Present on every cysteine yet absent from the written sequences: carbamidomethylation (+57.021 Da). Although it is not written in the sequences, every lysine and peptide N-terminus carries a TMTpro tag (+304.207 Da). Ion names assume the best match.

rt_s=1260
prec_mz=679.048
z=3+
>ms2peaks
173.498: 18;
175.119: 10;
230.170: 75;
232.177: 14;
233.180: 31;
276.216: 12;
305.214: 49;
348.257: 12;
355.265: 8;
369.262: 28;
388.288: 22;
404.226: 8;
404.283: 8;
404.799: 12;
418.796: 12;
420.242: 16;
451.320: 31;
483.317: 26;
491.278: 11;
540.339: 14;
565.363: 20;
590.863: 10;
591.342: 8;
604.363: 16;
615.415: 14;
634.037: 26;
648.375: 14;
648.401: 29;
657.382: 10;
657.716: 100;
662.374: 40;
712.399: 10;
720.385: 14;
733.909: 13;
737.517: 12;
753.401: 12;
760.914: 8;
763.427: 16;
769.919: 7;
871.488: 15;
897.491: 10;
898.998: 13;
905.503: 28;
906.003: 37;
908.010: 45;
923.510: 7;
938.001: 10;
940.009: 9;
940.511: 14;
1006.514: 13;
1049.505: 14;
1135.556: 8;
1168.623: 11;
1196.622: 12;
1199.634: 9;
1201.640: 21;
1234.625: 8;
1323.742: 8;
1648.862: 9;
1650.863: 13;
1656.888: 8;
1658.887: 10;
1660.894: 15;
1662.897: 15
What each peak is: 451.320 y1 +K; 565.363 y2 +N; 712.399 y3 +M[Oxidation]; 737.517 b1 +K; 369.262 b1++; 418.796 b2++ +V; 483.317 b3++ +E; 540.339 b4++ +N; 1323.742 b6 +ED; 662.374 b6++; 648.401 y3-CH4SO; 763.427 y4-CH4SO; 1006.514 y6-CH4SO; 1135.556 y7-CH4SO; 1234.625 y8-CH4SO; 657.716 precursor-CH4SO+++; 305.214 whole tag
Putative peptide: KVENEDM[Oxidation]NK [secure]
PTMs: oxidation on M7
Chemical formula: C68[13C]21H150N16[15N]6O28S
Intensity explained: 37%
Backbone bonds with an ion: 7 of 8
Neutral mass: 2034.122 Da
Stretches of unproven order: E5-D6

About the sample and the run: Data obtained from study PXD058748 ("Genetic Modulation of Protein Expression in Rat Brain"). The sample material stems from Rattus norvegicus. The sample: material: whole brain. Enzyme used for proteolysis: trypsin. The peptide ions were fragmented by HCD; the mass spectrometer was Orbitrap Fusion.